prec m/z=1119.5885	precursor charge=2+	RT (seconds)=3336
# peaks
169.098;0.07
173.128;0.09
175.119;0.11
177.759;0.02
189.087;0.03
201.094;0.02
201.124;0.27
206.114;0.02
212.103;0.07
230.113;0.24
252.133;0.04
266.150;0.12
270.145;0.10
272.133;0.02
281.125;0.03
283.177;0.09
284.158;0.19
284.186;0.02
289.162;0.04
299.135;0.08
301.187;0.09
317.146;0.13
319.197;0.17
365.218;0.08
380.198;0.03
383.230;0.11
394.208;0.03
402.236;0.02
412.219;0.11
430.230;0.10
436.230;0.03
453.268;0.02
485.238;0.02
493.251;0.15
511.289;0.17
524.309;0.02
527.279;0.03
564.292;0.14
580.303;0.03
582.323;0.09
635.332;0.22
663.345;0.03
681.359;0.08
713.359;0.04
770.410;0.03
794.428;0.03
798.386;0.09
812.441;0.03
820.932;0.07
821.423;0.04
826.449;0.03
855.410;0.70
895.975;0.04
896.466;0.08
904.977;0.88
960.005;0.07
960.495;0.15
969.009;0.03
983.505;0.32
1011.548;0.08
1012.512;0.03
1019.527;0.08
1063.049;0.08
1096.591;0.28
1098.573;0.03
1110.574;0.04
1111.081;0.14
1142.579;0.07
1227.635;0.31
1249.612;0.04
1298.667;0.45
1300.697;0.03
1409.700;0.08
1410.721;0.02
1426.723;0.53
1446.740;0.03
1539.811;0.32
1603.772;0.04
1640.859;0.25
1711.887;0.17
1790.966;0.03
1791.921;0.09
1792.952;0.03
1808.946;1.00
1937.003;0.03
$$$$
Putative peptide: ISTQPATLQAMLKGYAAGFNR - 99%
PTMs: none | Chemical formula: C99H160N28O29S | Mass error: -0.1 ppm | Intensity explained: 88% | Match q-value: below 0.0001 | Protein: Penicillin acylase family protein (MXAN_2906, Q1D8A6) | Species: Myxococcus xanthus
What each peak is: 169.10 int(PA), 173.13 a2, 175.12 y1, 189.09 int(ST), 201.12 b2, 212.10 int(TQ-H2O), 230.11 int(TQ), 252.13 int(PAT-H2O), 270.15 int(PAT), 272.13 y2-NH3, 284.16 b3-H2O, 289.16 y2, 299.14 int(STQ-H2O), 317.15 int(STQ), 383.23 int(PATL), 402.24 a4, 412.22 b4-H2O, 430.23 b4, 436.23 y3, 493.25 y4, 511.29 int(PATLQ), 527.28 b5, 564.29 y5, 580.30 b6-H2O, 582.32 int(PATLQA), 635.33 y6, 681.36 b7-H2O, 770.41 y14(2+), 798.39 y7, 820.93 y15(2+), 855.41 y8, 895.98 y17-H2O(2+), 896.47 y17-NH3(2+), 904.98 y17(2+), 960.01 y18-H2O(2+), 960.50 y18-NH3(2+), 969.01 y18(2+), 983.51 y9, 1011.55 b10, 1019.53 y19(2+), 1063.05 y20(2+), 1096.59 y10, 1110.57 prec-H2O(2+), 1111.08 prec-NH3(2+), 1142.58 b11, 1227.64 y11, 1298.67 y12, 1409.70 y13-NH3, 1426.72 y13, 1539.81 y14, 1640.86 y15, 1711.89 y16, 1791.92 y17-NH3, 1808.95 y17, 1937.00 y18

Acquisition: The sample material stems from Myxococcus xanthus DK 1622. Conditions of this sample: strain: DK1622 derivative. Cleaved with trypsin. MS used: Q Exactive.